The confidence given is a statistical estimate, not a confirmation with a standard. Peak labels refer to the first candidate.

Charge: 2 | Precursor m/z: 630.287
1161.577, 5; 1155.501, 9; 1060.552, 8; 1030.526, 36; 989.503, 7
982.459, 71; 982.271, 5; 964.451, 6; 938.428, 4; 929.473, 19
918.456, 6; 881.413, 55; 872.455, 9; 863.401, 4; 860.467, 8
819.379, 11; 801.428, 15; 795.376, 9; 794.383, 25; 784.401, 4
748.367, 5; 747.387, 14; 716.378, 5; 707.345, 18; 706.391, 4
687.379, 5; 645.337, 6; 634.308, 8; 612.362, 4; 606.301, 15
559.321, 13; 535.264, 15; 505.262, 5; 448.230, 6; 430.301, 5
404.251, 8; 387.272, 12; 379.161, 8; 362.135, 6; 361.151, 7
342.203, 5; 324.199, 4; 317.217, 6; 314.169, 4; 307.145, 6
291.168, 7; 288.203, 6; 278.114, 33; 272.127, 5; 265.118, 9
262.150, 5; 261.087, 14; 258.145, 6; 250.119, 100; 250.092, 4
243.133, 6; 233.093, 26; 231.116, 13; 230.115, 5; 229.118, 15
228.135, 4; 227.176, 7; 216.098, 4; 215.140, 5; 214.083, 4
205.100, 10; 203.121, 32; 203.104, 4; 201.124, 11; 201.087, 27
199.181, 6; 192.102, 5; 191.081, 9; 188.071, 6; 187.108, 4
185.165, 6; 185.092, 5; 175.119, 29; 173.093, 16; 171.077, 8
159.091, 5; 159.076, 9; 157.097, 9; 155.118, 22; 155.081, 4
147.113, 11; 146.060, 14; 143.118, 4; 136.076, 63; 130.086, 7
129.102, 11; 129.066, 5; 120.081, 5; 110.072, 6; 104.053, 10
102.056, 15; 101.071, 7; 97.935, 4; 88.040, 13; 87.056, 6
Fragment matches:
87.056,a1
136.076,imm. Y
155.081,int TA-H2O
159.076,int AS
159.091,imm. W
173.093,int TA
175.119,y1
250.119,a2
261.087,b2-NH3
262.150,y2
265.118,int YT
278.114,b2
361.151,b3-H2O
362.135,b3-NH3
379.161,b3
448.230,y3
535.264,y4
606.301,y5
707.345,y6
794.383,y7
863.401,y8-H2O
881.413,y8
964.451,y9-H2O
982.459,y9
Top candidate: NYTSSTASWSR
Confidence: confident, 99%
Chemical formula: C53H78N16O20 | Cleavages seen: 9 of 10 | Neutral mass: 1258.559 Da | Cleavage: one end was not made by the enzyme | Residues the ladder does not order: N1-Y2

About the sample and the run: Apparently 1 µg total protein injected on a Q Exactive with a 12 cm column at room temperature; acetic acid may have been used in extraction. Enzymatic digestion was performed using trypsin. Fragmentation mode: HCD.